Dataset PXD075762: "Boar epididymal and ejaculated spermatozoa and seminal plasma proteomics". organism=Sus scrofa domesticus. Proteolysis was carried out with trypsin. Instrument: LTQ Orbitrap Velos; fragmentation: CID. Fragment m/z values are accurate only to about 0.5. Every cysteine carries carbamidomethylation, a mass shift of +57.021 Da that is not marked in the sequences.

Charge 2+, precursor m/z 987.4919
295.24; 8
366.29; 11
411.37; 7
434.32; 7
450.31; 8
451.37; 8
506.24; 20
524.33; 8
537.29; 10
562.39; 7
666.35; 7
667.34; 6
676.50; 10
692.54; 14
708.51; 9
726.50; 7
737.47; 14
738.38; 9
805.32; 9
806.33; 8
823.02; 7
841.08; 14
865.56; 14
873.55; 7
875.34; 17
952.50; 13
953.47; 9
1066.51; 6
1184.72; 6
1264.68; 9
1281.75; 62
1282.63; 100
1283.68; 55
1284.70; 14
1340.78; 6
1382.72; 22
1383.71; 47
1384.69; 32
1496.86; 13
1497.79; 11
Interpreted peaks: [(537.29, "y4"), (666.35, "y5 +E"), (737.47, "y6 +A"), (865.56, "y7 +K"), (1184.72, "y9 +TW(+31.99)"), (1281.75, "y10 +P"), (1382.72, "y11 +T"), (805.32, "y13++ +LL"), (295.24, "b2 +FF"), (366.29, "b3 +A"), (1066.51, "y8-NH3"), (1264.68, "y10-NH3"), (676.50, "b6-NH3"), (873.55, "b8-H2O"), (451.37, "a4"), (738.38, "y6 isotope")]
Peptide matches:
  FFALLTPTW(+31.99)KAETTCR (confidence 0.90)
Molecular formula: C90H136N22O26S; Calculated monoisotopic mass: 1972.9717 Da; Precursor error: -1.2 ppm; Bonds covered: 9 of 15; Stretches of unproven order: T8-W9, T13-R16